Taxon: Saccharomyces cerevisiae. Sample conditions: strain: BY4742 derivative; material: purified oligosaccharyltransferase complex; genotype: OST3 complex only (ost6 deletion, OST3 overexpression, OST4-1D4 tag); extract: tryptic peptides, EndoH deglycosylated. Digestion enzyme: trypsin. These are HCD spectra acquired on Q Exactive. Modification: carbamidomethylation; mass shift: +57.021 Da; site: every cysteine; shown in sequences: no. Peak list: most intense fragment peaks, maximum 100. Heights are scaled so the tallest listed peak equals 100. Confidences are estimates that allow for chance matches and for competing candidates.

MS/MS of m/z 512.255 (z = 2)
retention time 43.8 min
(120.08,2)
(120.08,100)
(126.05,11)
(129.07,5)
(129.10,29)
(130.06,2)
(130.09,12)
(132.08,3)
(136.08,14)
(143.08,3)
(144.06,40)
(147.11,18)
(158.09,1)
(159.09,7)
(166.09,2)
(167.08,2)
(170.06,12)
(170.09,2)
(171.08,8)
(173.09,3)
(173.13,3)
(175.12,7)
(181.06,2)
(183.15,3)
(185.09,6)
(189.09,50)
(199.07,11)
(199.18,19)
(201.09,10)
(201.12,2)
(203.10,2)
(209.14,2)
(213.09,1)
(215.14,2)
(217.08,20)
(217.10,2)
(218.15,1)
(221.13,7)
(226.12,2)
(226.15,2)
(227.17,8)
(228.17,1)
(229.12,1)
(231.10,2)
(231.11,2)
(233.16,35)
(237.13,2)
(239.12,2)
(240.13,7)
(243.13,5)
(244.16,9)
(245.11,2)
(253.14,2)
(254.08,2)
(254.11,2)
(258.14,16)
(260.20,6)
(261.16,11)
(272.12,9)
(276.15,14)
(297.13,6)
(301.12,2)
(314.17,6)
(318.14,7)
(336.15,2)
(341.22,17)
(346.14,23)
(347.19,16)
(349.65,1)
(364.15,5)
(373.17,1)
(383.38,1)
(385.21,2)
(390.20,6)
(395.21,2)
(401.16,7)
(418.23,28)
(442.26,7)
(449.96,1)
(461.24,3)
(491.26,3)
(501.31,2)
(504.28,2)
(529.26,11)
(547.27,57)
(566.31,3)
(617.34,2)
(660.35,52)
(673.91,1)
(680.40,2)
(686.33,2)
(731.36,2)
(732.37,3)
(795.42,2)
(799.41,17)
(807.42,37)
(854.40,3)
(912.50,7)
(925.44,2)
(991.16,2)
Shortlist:
  DTFIEAAEK: confident, 99%
Modifications: none
Theoretical neutral mass: 1022.4920 Da
Matched intensity: 66%
Bonds covered: 7 of 8
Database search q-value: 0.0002
Protein: Protein BIG1 (BIG1, P38813)
Location: 57-65
Protein's organism: Saccharomyces cerevisiae
Neutral mass: 1022.495 Da
Order not shown by the fragments: D1-T2
Peaks accounted for: 120.08 F immonium, 129.10 y1-18, 130.09 y1-17, 143.08 int(AA), 147.11 y1, 173.09 int(EA-28), 189.09 a2, 199.07 b2-18, 201.09 int(EA), 215.14 int(IE-28), 217.08 b2, 233.16 int(FI-28), 243.13 int(IE), 254.11 int(EAA-18), 258.14 y2-18, 261.16 int(FI), 272.12 int(EAA), 276.15 y2, 314.17 int(IEA), 336.15 a3, 346.14 b3-18, 347.19 y3, 364.15 b3, 385.21 int(IEAA), 390.20 int(FIE), 395.21 y7-18(2+), 401.16 int(EAAE), 418.23 y4, 461.24 int(FIEA), 529.26 y5-18, 547.27 y5, 660.35 y6, 807.42 y7